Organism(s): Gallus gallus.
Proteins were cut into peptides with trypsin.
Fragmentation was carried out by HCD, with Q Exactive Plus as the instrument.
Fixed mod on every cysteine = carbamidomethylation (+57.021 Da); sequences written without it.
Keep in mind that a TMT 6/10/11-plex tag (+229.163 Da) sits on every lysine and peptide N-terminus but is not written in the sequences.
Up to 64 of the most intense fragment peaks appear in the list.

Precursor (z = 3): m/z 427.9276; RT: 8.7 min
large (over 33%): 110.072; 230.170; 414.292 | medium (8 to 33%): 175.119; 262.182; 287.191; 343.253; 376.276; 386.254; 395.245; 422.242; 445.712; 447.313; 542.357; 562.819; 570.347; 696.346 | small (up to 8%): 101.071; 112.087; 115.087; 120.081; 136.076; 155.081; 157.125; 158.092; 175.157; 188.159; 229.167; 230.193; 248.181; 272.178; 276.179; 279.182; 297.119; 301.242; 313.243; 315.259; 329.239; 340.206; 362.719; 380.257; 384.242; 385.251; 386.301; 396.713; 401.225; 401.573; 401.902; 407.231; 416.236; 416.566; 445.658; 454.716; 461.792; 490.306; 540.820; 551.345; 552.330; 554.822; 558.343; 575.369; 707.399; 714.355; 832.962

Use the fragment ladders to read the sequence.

The precursor has m/z 427.9276 and charge 3+, which gives a neutral mass of 1280.761 Da.

y series | from C-terminus | start H2O + H+ (19.018):
y1 376.276: +357.258 = K(+229.16)
y2 447.313: +71.037 = A
y3 575.369: +128.056 = Q
Remainder from the last y ion to MH+: 706.40 = residues left unassigned

In the b series, reading runs from the N-terminus and begins at a proton (1.007):
b1 329.239: +328.232 = V with the terminal +229.16
b2 386.254: +57.015 = G
b4 570.347: +184.093 = a gap consistent with P + S
b5 707.399: +137.052 = H
MH+ minus water minus the last b ion: 556.36 = residues left unassigned

So far the sequence reads VG{184.093}HQAK, with masses in place of the unread parts.

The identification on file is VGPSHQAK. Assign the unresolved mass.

PS accounts for the 184.093 gap (calc. 184.085).
Peptide mass: 1280.761 Da (calculated).

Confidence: very strong, 99%
Fragment annotation:
101.071  imm Q
110.072  imm H
230.170  tag ion
301.242  a1+
329.239  b1+
376.276  y1+
386.254  b2+
447.313  y2+
552.330  b4-H2O+
558.343  y3-NH3+
570.347  b4+
575.369  y3+
707.399  b5+